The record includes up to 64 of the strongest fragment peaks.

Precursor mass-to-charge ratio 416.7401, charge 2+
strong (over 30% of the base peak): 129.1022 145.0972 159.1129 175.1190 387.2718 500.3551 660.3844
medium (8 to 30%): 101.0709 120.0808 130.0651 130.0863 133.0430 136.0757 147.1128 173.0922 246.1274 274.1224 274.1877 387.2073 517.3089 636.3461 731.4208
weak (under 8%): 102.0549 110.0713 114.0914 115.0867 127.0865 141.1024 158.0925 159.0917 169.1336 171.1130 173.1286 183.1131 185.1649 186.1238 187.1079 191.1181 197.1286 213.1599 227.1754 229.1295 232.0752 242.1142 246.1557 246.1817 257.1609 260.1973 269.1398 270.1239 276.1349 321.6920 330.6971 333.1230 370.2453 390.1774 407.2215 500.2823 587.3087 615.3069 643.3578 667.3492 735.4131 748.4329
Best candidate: TAC[Carbamidomethyl]LLVR
Confidence: 99%
Modifications: carbamidomethylation on C3 | Formula: C35H65N11O10S | Precursor mass error: +2.4 ppm | Share of listed intensity explained: 59% | Residues the ladder does not order: none
Peak assignments:
Imm-C(cam)	133.0430
a2	145.0972
y1-NH3	158.0925
b2	173.0922
y1	175.1190
internal-LV-CO	185.1649
internal-LV	213.1599
internal-LL	227.1754
internal-AC[Carbamidomethyl]	232.0752
internal-C[Carbamidomethyl]L-CO	246.1274
y2-NH3	257.1609
internal-C[Carbamidomethyl]L	274.1224
y2	274.1877
y5++	330.6971
b3	333.1230
y3-NH3	370.2453
internal-C[Carbamidomethyl]LL	387.2073
y3	387.2718
y4	500.3551
y5-NH3	643.3578
y5	660.3844
y6	731.4208

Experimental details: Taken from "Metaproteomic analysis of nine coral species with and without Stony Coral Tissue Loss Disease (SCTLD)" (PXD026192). Conditions of this sample: organism: Meandrina meandrites; material: coral nubbin (tissue with skeleton). Proteins were proteolysed with trypsin. Instrument: Orbitrap Fusion Lumos.